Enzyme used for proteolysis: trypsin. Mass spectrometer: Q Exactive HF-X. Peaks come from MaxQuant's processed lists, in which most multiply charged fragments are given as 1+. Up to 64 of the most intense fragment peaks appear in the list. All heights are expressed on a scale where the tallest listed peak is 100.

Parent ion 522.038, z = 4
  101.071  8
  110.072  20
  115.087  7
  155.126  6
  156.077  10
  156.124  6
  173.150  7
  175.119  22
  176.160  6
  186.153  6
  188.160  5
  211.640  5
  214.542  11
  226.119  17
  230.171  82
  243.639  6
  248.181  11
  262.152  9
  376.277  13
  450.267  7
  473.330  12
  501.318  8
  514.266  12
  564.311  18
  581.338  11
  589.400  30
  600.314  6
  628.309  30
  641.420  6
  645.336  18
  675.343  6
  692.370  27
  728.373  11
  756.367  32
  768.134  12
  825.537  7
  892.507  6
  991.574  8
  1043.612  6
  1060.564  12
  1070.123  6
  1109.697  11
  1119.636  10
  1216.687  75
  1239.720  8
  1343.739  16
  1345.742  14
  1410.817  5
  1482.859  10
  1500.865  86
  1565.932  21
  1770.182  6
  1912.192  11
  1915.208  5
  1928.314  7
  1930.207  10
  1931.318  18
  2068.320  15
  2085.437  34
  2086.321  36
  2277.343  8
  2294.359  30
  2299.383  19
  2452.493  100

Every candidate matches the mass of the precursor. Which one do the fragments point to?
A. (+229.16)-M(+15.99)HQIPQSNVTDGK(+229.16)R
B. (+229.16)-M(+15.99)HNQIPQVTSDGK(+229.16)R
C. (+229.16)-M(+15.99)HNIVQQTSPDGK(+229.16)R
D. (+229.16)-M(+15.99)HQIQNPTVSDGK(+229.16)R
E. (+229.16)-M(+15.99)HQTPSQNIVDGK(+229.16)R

Candidate B, (+229.16)-M(+15.99)HNQIPQVTSDGK(+229.16)R. Matching the b and y ions to the spectrum gives 3 for A, 9 for B, 4 for C, 4 for D and 3 for E.

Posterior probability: 0.99
Marked peaks: 101.071 = imm. Q; 110.072 = imm. H; 175.119 = y1; 230.171 = tag ion; 450.267 = b2-CH4SO; 514.266 = b2; 564.311 = b3-CH4SO; 589.400 = y3; 600.314 = a3; 628.309 = b3; 692.370 = b4-CH4SO; 728.373 = a4; 756.367 = b4; 892.507 = y6; 991.574 = y7; 1119.636 = y8; 1216.687 = y9